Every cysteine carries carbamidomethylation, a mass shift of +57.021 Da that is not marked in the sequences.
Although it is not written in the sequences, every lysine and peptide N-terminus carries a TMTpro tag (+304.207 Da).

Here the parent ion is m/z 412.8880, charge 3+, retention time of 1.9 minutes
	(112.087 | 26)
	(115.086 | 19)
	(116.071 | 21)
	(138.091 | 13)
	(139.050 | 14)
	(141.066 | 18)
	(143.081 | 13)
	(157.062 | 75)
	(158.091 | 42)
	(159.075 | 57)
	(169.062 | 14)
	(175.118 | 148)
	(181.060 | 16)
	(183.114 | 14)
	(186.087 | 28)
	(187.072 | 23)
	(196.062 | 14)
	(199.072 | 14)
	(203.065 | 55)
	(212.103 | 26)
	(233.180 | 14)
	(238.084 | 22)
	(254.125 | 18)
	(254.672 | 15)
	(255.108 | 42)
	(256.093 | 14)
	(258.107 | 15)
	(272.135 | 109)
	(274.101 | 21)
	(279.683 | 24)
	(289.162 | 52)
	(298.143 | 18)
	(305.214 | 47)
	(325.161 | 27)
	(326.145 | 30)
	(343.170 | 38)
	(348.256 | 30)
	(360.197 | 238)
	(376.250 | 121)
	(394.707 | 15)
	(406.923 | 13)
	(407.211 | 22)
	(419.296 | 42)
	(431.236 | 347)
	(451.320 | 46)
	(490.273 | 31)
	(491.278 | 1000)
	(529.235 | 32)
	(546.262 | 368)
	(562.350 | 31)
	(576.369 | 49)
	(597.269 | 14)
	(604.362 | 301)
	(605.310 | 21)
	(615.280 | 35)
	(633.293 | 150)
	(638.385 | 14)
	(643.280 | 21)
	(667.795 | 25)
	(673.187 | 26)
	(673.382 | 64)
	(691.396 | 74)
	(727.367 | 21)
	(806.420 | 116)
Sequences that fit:
1. ADLSDAANR	0.99
Modifications: only the fixed ones; Chemical formula: C44[13C]7H86N14[15N]2O19; Theoretical neutral mass: 1235.6431 Da; Matched intensity: 83%; Cleavages seen: 8 of 8; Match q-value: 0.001; Protein match: Peripherin (PRPH, P41219); Organism: Homo sapiens; Neutral mass: 1235.642 Da; Stretches of unproven order: none
Annotation: {"Imm-R-NH3": 112.087, "int AA-CO": 115.086, "int AA": 143.081, "y1-NH3": 158.091, "int DA-CO": 159.075, "y1": 175.118, "int AN": 186.087, "int DA": 187.072, "int SD": 203.065, "int SDA-H2O": 256.093, "int DAA": 258.107, "y2-NH3": 272.135, "int SDA": 274.101, "y2": 289.162, "whole tag": 305.214, "y3-NH3": 343.170, "a1": 348.256, "y3": 360.197, "b1": 376.250, "p-NH3+++": 407.211, "y4": 431.236, "b2": 491.278, "y5-NH3": 529.235, "y5": 546.262, "a3": 576.369, "b3": 604.362, "y6-H2O": 615.280, "y6": 633.293, "b4-H2O": 673.382, "b4": 691.396, "b5": 806.420}

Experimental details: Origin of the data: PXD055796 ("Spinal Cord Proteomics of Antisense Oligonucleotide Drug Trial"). Material from Homo sapiens was analysed. Experimental condition: run type: fraction series; material: spinal cord tissue; extract: high-pH reversed-phase peptide fraction; fraction: 43. Protease: trypsin. For these measurements the instrument was Orbitrap Astral and fragmentation was done by HCD.